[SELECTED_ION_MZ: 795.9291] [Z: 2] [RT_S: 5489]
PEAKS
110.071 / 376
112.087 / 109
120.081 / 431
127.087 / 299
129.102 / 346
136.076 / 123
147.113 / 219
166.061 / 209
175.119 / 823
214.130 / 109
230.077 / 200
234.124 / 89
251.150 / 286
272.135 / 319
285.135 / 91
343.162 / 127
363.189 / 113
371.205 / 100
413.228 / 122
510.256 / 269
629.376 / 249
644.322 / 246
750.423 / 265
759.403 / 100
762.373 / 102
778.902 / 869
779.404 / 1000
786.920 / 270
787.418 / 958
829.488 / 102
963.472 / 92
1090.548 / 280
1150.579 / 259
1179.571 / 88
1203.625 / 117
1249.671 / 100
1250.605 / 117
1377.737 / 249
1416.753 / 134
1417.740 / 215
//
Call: [Carbamidomethyl]-RQC[Carbamidomethyl]FLSLGALVNR
Probability correct: 0.80
Lower-ranked matches: none found
Measured neutral mass: 1589.844 Da
Peaks accounted for: y1 (175.119); y6 (629.376); y8 (829.488); y11 (1249.671); y12 (1377.737); b1 (214.130); b5 (762.373); b8^2 (510.256); b9 (1090.548); b10 (1203.625); b12 (1416.753); y2-NH3 (272.135); y3-NH3 (371.205); precursor-H2O^2 (786.920); precursor-NH3^2 (787.418); Imm-R-NH3 (112.087); Imm-F (120.081)

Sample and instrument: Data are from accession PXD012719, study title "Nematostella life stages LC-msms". The sample was obtained from Nematostella vectensis. The sample was digested using trypsin. Instrument and fragmentation method: Q Exactive, HCD.